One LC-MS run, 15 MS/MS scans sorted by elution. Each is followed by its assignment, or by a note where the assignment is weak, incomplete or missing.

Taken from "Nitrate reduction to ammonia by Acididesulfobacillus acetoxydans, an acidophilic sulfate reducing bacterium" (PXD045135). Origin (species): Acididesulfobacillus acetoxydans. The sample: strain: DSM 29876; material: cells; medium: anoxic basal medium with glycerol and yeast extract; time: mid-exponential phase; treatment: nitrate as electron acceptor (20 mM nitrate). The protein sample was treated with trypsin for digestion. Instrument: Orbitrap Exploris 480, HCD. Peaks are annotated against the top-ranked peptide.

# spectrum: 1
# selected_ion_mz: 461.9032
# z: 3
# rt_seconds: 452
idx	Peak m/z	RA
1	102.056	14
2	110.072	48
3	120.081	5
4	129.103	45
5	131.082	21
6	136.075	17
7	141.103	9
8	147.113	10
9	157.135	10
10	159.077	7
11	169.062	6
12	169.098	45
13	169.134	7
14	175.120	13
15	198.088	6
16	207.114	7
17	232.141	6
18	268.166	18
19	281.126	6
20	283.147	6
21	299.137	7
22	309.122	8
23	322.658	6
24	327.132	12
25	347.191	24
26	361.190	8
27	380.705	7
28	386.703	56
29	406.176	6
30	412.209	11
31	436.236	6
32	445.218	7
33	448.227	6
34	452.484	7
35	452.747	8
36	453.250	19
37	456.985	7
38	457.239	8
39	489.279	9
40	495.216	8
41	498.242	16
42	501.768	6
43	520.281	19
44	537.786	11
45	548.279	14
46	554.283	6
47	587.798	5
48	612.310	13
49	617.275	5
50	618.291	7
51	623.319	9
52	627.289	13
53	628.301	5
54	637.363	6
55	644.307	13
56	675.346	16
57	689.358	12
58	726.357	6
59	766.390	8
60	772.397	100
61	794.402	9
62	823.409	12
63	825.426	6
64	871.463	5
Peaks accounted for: y1 +K = 147.113; y4 +EGR = 489.279; y6 +GE = 675.346; y7 +P = 772.397; y7++ = 386.703; y8 +V = 871.463; y8++ = 436.236; y10++ +PA = 520.281; y1-H2O = 129.103; b2-H2O = 169.062; b4-H2O = 327.132; b6-H2O = 495.216; a1 = 102.056; a2 = 159.077; int. PAV = 268.166
Putative IDs:
1. EGGTPAVPGEEGRK, probability 0.90
Measured neutral mass: 1382.688 Da | Order not fixed by the main ion series: E1-T4, P5-A6, G9-E10, E11-R13

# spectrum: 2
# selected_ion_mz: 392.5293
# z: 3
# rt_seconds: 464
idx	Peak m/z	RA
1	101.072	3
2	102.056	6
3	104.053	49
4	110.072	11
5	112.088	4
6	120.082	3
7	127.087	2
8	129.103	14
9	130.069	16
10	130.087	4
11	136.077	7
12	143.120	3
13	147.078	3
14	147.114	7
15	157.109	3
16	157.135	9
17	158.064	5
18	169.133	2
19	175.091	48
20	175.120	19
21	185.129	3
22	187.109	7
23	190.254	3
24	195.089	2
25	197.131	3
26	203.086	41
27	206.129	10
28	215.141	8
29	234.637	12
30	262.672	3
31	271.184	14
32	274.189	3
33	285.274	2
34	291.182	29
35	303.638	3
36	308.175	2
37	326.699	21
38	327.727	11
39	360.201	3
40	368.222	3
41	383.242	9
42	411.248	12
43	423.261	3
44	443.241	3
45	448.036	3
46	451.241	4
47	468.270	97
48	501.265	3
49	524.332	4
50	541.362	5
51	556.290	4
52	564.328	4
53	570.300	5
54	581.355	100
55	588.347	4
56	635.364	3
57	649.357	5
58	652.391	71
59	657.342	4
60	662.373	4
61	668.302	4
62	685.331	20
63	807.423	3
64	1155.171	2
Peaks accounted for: y1 +K = 147.114; y3 +YL = 423.261; y5 +PE = 649.357; y7 +AS = 807.423; y9++ +GH = 501.265; y1-H2O = 129.103; y1-NH3 = 130.087; b7-H2O++ = 303.638; a2 = 147.078; imm(E) = 102.056; imm(H) = 110.072; imm(Y) = 136.077
Putative IDs:
1. SSGHASPEYLK, probability 0.90
Measured neutral mass: 1174.566 Da | Order not fixed by the main ion series: G3-H4, A5-S6, P7-E8, Y9-L10

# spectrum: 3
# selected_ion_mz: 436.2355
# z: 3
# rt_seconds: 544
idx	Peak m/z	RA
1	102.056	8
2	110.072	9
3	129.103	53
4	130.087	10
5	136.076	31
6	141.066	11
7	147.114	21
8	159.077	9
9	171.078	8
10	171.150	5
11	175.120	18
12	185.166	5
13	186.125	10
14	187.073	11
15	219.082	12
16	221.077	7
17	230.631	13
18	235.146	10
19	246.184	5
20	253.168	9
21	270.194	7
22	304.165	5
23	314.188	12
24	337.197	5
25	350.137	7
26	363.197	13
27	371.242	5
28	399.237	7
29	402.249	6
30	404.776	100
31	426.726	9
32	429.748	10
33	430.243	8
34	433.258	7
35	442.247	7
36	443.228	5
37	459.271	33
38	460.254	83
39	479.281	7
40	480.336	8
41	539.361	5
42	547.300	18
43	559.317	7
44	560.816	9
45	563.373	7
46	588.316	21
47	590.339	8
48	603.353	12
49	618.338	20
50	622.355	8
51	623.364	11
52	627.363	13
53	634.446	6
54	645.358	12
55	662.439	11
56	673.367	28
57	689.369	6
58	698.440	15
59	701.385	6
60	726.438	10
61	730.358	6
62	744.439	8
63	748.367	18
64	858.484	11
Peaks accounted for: y1 +R = 175.120; y3 +TS = 363.197; y4 +P = 460.254; y4++ = 230.631; y6 +NV = 673.367; y8 +GK = 858.484; y8++ = 429.748; y9++ +V = 479.281; y10++ +Y = 560.816; b2 +AD = 187.073; b3 +Y = 350.137; b7 = 748.367; y4-H2O = 442.247; y4-NH3 = 443.228; b7-H2O = 730.358; a2 = 159.077; int. VGKN = 399.237; imm(Y) = 136.076
Putative IDs:
1. ADYVGKNVPTSR, probability 0.99
Measured neutral mass: 1305.685 Da | Order not fixed by the main ion series: A1-D2, G5-K6, T10-S11

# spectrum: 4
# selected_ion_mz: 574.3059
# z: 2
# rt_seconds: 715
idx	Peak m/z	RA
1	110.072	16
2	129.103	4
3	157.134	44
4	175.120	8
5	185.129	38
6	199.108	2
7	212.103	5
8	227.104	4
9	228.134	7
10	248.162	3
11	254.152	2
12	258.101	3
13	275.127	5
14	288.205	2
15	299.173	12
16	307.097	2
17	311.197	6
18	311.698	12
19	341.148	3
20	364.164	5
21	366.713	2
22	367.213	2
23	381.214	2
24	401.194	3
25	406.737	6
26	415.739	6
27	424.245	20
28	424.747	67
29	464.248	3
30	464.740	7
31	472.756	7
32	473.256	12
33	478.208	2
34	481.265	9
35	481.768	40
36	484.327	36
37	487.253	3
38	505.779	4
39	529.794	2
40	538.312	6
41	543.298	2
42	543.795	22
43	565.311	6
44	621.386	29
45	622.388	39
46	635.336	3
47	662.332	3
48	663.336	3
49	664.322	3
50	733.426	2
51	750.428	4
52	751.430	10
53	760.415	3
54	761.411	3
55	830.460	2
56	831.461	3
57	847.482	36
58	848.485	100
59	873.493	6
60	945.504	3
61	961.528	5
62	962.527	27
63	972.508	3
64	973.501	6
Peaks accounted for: y2 +TK = 248.162; y7 = 873.493; y8++ +H = 505.779; b2 +HH = 275.127; b5 +FIE = 664.322; b6++ +H = 401.194; y1-H2O = 129.103; p-H2O++ = 565.311; imm(H) = 110.072
Putative IDs:
1. HHFIEHVTK, probability 0.65
2. other, probability 0.35
Measured neutral mass: 1146.597 Da
Likely also present: ALNPEHPVLR [z=2] - y1 = 175.120; b2 = 185.129; y2 = 288.205; b3 = 299.173; y4 = 484.327; y5 = 621.386; b6 = 662.332; y6 = 750.428; y7 = 847.482; y8 = 961.528

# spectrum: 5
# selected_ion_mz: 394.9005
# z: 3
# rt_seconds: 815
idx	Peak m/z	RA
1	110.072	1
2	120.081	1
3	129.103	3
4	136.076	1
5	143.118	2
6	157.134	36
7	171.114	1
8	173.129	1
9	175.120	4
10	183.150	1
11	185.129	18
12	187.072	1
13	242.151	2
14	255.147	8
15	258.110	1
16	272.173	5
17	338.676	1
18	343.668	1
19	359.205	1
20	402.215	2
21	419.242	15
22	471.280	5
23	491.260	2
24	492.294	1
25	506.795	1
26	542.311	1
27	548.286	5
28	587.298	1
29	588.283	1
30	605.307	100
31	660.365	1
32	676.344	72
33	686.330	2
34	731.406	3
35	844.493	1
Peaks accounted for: y1 +R = 175.120; y5 = 660.365; y6 +A = 731.406; y7 +I = 844.493; y8++ +P = 471.280; y9++ +A = 506.795; y10++ +A = 542.311; b2 +VA = 171.114; b3 +A = 242.151; a2 = 143.118
Putative IDs:
1. VAAPIAKDLER, probability 0.90
Measured neutral mass: 1181.680 Da | Order not fixed by the main ion series: K7-E10
Likely also present: LAGEFPR [z=2] - b2 = 185.129; y2 = 272.173; y3 = 419.242; y4 = 548.286; y5 = 605.307; y6 = 676.344

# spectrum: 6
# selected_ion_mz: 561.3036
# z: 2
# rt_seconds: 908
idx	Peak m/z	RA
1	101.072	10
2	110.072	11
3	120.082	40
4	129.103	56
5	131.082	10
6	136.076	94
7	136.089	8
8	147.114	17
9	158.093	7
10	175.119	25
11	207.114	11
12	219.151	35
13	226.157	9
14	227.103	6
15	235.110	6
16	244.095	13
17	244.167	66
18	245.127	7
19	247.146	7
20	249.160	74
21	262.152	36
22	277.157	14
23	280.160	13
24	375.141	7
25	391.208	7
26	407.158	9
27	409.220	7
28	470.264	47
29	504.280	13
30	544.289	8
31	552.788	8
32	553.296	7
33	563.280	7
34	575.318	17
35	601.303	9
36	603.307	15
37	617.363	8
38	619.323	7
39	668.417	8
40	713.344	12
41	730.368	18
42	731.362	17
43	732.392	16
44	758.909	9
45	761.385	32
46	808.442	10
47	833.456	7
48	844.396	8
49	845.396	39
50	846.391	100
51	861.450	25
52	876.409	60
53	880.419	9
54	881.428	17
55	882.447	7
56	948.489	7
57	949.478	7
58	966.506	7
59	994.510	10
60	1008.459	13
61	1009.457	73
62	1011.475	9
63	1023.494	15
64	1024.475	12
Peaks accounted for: y1 +R = 175.119; y2 +S = 262.152; y7 = 880.419; b4 = 504.280; y1-NH3 = 158.093; y2-NH3 = 245.127; b5-H2O = 601.303; p-NH3++ = 552.788; imm(Q) = 101.072; imm(F) = 120.082
Putative IDs:
1. KLFDDQISR, probability 0.90
Measured neutral mass: 1120.593 Da | Order not fixed by the main ion series: K1-L2, F3-D4, D5-I7

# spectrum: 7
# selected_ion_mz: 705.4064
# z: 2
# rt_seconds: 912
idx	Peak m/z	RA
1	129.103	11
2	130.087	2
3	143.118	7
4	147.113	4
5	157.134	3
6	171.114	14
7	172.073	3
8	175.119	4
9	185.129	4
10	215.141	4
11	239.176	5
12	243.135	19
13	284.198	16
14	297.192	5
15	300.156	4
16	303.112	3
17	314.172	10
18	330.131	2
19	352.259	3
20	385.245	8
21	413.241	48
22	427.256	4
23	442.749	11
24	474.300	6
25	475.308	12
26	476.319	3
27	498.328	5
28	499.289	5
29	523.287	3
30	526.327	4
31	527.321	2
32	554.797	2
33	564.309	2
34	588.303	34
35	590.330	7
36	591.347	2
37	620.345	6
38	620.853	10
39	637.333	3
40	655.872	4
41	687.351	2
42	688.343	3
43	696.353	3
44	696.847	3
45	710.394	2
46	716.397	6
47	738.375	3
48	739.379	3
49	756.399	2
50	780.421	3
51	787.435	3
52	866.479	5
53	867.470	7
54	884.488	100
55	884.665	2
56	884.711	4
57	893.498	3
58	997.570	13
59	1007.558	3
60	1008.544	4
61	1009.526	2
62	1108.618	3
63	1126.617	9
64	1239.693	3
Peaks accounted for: y1 +K = 147.113; y5 = 588.303; y6 +K = 716.397; y7 +A = 787.435; y8 +P = 884.488; y8++ = 442.749; y9 +I = 997.570; y9++ = 499.289; y10 +E = 1126.617; y11 +I = 1239.693; y12++ +A = 655.872; b2 +VA = 171.114; b3 +I = 284.198; b4 +E = 413.241; b5 +I = 526.327; y1-H2O = 129.103; y1-NH3 = 130.087; y8-H2O = 866.479; a2 = 143.118; a4 = 385.245; a5 = 498.328; int. AI-CO = 157.134; int. AI = 185.129; int. IE-CO = 215.141; int. IE = 243.135; int. PAK = 297.192; int. AIE = 314.172; int. AIEI = 427.256; int. PAKPE = 523.287; int. PAKPEN = 637.333
Putative IDs:
1. VAIEIPAKPENTK, probability 0.99
Measured neutral mass: 1408.798 Da | Order not fixed by the main ion series: P9-T12

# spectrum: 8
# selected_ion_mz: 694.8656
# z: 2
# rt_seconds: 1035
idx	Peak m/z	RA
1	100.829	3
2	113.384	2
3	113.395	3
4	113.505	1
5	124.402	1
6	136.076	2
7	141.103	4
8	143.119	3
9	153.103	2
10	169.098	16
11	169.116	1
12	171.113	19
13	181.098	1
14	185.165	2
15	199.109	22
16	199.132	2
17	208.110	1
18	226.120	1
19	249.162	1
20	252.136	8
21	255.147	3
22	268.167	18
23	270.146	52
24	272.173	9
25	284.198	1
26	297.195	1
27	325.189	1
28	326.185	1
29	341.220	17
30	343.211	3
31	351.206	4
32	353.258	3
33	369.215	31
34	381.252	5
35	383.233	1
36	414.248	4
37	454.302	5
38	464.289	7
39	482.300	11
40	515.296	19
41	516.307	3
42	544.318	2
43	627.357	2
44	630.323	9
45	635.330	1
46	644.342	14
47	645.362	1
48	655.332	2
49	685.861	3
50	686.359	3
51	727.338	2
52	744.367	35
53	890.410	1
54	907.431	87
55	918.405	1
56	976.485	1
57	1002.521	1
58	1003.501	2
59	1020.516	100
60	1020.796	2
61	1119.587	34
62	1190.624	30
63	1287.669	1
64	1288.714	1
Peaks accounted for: y2 +PR = 272.173; y3 +A = 343.211; y4 +A = 414.248; y5 +T = 515.296; y6 +D = 630.323; y7 +N = 744.367; y8 +Y = 907.431; y9 +L = 1020.516; y10 +V = 1119.587; y11 +A = 1190.624; y12 +P = 1287.669; y12++ = 644.342; b2 +TP = 199.109; b3 +A = 270.146; b4 +V = 369.215; b5 +L = 482.300; b6 +Y = 645.362; y2-NH3 = 255.147; y3-NH3 = 326.185; y7-NH3 = 727.338; y8-NH3 = 890.410; y12-H2O++ = 635.330; b2-H2O = 181.098; b3-H2O = 252.136; b4-H2O = 351.206; b5-H2O = 464.289; b6-H2O = 627.357; a2 = 171.113; a4 = 341.220; a5 = 454.302; p-H2O++ = 685.861; int. PA-CO = 141.103; int. PA = 169.098; int. PAV = 268.167; int. AVL = 284.198; int. PAVL = 381.252; int. PAVLY = 544.318; imm(Y) = 136.076; p-H2O++ isotope = 686.359
Putative IDs:
1. TPAVLYNDTAAPR, probability 0.99
Measured neutral mass: 1387.717 Da | Order not fixed by the main ion series: P12-R13

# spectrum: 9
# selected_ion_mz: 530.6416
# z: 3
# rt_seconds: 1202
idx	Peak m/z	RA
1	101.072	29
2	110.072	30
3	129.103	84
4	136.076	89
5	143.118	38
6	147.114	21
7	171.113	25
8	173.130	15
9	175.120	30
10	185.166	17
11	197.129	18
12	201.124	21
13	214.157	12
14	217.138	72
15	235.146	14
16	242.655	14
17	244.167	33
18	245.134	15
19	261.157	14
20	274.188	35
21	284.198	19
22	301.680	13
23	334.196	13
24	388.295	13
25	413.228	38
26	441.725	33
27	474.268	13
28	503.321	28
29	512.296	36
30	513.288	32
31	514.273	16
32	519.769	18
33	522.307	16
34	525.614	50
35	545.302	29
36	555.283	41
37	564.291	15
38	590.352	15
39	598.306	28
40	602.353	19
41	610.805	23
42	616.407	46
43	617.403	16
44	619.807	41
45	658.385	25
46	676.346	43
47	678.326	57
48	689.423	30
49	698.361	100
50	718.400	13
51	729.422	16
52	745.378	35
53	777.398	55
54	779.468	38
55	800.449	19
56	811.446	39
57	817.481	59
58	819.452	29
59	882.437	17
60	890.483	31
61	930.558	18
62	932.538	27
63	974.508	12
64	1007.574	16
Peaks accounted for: y1 +K = 147.114; y3 +KL = 388.295; y4 +D = 503.321; y5 +I = 616.407; y6 +Y = 779.468; y8 +DL = 1007.574; b3 +RQQ = 413.228; b4 +V = 512.296; b6 +AD = 698.361; b7 +L = 811.446; b8 +Y = 974.508; y1-H2O = 129.103; imm(Q) = 101.072; imm(Y) = 136.076
Putative IDs:
1. RQQVADLYIDKLK, probability 0.99
Measured neutral mass: 1588.903 Da | Order not fixed by the main ion series: R1-Q3, K11-L12

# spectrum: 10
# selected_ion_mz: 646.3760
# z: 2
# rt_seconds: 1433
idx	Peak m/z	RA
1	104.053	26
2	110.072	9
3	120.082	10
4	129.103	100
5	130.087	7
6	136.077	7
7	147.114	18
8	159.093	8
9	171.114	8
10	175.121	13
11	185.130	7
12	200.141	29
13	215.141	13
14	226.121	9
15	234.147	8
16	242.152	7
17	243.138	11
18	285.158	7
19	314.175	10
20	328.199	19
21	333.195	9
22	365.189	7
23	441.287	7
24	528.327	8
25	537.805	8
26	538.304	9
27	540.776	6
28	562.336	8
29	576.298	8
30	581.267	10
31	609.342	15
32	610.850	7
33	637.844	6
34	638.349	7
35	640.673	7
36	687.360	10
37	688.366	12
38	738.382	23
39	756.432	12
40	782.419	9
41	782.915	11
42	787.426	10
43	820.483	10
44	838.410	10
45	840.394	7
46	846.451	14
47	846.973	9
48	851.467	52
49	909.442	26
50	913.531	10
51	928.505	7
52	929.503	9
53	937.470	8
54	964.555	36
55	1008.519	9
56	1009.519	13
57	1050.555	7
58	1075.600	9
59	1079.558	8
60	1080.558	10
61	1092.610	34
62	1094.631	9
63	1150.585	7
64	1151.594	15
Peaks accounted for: y1 +R = 175.121; y5 = 609.342; y6 +E = 738.382; y7 +L = 851.467; y8 +I = 964.555; y9 +Q = 1092.610; y10++ +K = 610.850; b2 +AK = 200.141; b3 +Q = 328.199; b4 +I = 441.287; y9-NH3 = 1075.600; y9-H2O++ = 537.805; y9-NH3++ = 538.304; imm(F) = 120.082
Putative IDs:
1. AKQILETVFSR, probability 0.99
Measured neutral mass: 1290.737 Da | Order not fixed by the main ion series: T7-S10
Likely also present: MNKAELVAAVAEKTDMSK [z=3] - y1 = 147.114; y2 = 234.147; y3 = 365.189; y5 = 581.267; y8 = 909.442; y11 = 1150.585

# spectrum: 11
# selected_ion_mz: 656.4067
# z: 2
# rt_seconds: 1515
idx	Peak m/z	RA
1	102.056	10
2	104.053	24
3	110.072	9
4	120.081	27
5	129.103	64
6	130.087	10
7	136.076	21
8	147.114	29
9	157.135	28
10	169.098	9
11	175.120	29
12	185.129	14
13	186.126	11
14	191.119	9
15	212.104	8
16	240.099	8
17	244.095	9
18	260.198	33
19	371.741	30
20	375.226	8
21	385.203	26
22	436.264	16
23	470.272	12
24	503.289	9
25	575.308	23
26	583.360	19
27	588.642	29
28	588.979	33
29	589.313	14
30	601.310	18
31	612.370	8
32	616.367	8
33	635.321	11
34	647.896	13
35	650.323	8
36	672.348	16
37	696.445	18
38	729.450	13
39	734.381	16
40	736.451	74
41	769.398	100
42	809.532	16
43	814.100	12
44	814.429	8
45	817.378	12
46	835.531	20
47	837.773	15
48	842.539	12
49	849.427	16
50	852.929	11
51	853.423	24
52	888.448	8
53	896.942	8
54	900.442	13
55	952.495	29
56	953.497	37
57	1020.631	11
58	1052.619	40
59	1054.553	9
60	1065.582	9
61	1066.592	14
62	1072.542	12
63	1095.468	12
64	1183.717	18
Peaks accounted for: y1 +K = 147.114; y2 +I = 260.198; y3 +D = 375.226; y4 +Q = 503.289; y5 +I = 616.367; y6 +L = 729.450; y7 +I = 842.539; y11 = 1183.717; b2 +KG = 186.126; b5 +NGL = 470.272; b6 +I = 583.360; b7 +L = 696.445; b8 +I = 809.532; b10 +QD = 1052.619; y1-H2O = 129.103; y1-NH3 = 130.087; b2-NH3 = 169.098; p-NH3++ = 647.896
Putative IDs:
1. KGNGLILIQDIK, probability 0.99
Measured neutral mass: 1310.799 Da | Order not fixed by the main ion series: N3-L5
Likely also present: AFPEHSLAVIMPAQSNPR [z=3] - y1 = 175.120; y5 = 601.310; y6 = 672.348; y7 = 769.398; b8 = 853.423; y8 = 900.442; b9 = 952.495; b10 = 1065.582

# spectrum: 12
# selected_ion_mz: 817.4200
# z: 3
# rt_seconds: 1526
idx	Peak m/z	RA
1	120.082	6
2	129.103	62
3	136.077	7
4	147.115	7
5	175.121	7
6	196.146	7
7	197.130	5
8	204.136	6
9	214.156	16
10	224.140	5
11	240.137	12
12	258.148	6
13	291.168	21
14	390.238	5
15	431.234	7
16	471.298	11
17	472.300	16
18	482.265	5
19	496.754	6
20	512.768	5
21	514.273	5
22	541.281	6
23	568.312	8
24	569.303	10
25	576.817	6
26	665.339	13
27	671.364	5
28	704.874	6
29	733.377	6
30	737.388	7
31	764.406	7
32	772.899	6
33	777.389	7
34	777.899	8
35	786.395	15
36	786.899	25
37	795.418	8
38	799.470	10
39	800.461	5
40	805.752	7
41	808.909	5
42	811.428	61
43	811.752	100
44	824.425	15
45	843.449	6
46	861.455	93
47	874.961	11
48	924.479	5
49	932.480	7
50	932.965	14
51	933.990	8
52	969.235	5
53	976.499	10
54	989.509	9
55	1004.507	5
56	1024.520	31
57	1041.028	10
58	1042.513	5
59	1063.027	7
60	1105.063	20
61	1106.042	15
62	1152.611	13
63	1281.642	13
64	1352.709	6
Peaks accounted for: y1 +K = 147.115; y2 +G = 204.136; y3 +S = 291.168; y4 +V = 390.238; y7 +GSM = 665.339; y8 +V = 764.406; y9 +P = 861.455; y9++ = 431.234; y10 +Y = 1024.520; y10++ = 512.768; y11 +K = 1152.611; y11++ = 576.817; y12 +E = 1281.642; y13 +A = 1352.709; y18++ = 932.965; y19++ +S = 976.499; y20++ +E = 1041.028; y21++ +K = 1105.063; b9++ = 514.273; b14++ = 795.418; y1-H2O = 129.103; y9-H2O = 843.449; y18-NH3++ = 924.479; b2-H2O = 224.140; b4-NH3 = 482.265; b5-H2O = 568.312; b5-NH3 = 569.303; b10-NH3++ = 541.281; b13-H2O++ = 704.874; b14-H2O++ = 786.395; b14-NH3++ = 786.899; a2 = 214.156; p-H2O+++ = 811.428; p-NH3+++ = 811.752; int. PV = 197.130; int. KE-H2O = 240.137; int. KE = 258.148; imm(Y) = 136.077
Putative IDs:
1. QLKESPWASAAEKYPVGSMVSGK, probability 0.99
Measured neutral mass: 2449.238 Da | Order not fixed by the main ion series: Q1-L2, P6-S9, G17-M19

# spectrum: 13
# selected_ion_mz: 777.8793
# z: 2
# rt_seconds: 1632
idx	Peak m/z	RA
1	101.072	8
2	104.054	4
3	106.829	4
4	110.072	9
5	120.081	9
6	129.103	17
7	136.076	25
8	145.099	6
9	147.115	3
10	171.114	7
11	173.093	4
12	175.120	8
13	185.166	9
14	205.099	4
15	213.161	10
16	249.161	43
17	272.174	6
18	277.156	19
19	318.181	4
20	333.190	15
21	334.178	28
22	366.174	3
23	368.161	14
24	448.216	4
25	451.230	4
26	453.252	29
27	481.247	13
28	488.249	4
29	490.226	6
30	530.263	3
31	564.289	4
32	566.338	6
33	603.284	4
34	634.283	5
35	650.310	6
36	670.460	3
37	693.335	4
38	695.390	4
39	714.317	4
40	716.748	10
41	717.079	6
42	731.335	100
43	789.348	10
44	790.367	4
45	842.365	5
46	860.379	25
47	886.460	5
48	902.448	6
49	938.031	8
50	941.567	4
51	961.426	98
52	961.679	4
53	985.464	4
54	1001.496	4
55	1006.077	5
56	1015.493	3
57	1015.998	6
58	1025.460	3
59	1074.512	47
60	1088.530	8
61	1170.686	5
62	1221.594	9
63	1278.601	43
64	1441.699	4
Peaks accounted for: y1 +R = 175.120; y3 +GT = 333.190; y4 +D = 448.216; y6 +GE = 634.283; y7 +P = 731.335; y7++ = 366.174; y8 +E = 860.379; y9 +T = 961.426; y10 +I = 1074.512; y12 +GF = 1278.601; b2 +LY = 277.156; b3 +G = 334.178; b4 +F = 481.247; y8-H2O = 842.365; a2 = 249.161; a4 = 453.252; int. GF = 205.099; int. GFI = 318.181; int. YGF = 368.161; imm(F) = 120.081; imm(Y) = 136.076
Putative IDs:
1. LYGFITEPGEDGTR, probability 0.99
Measured neutral mass: 1553.744 Da | Order not fixed by the main ion series: L1-Y2, G9-E10, G12-T13

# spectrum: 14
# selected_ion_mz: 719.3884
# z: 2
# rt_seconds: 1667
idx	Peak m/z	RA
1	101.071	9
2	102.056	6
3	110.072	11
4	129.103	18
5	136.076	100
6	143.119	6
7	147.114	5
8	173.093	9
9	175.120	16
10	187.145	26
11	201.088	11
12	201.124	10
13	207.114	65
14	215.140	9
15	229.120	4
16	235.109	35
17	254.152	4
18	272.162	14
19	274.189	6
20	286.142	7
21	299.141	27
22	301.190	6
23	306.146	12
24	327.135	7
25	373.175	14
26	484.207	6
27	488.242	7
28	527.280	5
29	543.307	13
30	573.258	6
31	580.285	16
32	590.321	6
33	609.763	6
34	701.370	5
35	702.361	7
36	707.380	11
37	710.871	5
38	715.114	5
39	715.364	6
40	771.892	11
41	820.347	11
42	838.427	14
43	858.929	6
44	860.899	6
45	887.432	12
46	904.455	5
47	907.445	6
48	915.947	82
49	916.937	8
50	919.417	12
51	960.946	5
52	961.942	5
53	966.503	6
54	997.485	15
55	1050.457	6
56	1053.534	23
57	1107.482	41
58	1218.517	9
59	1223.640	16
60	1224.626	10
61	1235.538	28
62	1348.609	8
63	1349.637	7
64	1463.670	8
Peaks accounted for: y1 +K = 147.114; y5 = 590.321; y7 +TF = 838.427; y8 +Q = 966.503; y9 +S = 1053.534; y11 +GL = 1223.640; b2 +TL = 215.140; b3 +G = 272.162; b7 = 701.370; y1-H2O = 129.103; b3-H2O = 254.152; a2 = 187.145; p-NH3++ = 710.871; imm(Q) = 101.071
Putative IDs:
1. TLGLSQTFDTLNK, probability 0.90
Measured neutral mass: 1436.762 Da | Order not fixed by the main ion series: T1-L2, D9-N12

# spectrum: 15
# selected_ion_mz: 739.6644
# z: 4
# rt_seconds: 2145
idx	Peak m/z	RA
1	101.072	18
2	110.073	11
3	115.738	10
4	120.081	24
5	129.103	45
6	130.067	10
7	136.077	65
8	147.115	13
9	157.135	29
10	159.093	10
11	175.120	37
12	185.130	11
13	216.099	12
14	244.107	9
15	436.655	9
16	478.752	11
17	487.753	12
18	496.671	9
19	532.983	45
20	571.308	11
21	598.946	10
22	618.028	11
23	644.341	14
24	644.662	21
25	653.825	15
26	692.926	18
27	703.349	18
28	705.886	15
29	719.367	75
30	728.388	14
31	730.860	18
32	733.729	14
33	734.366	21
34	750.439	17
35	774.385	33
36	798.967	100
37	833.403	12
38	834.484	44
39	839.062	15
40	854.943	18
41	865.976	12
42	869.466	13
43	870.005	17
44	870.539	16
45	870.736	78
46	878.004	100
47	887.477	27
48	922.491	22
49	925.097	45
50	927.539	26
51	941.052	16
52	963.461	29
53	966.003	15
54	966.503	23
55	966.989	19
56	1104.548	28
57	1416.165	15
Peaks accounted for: y1 +R = 175.120; y12++ = 692.926; y13++ +D = 750.439; y14++ +P = 798.967; y14+++ = 532.983; y15++ +A = 834.484; y16++ +S = 878.004; y17++ +V = 927.539; b8 = 703.349; b9 +A = 774.385; b10 +L = 887.477; b10-H2O = 869.466; imm(Q) = 101.072; imm(F) = 120.081
Putative IDs:
1. TPVGSFGGALSQVSAPDLGALTIRESIRR, probability 0.90
Measured neutral mass: 2954.628 Da | Order not fixed by the main ion series: T1-G8, S11-Q12, L18-R28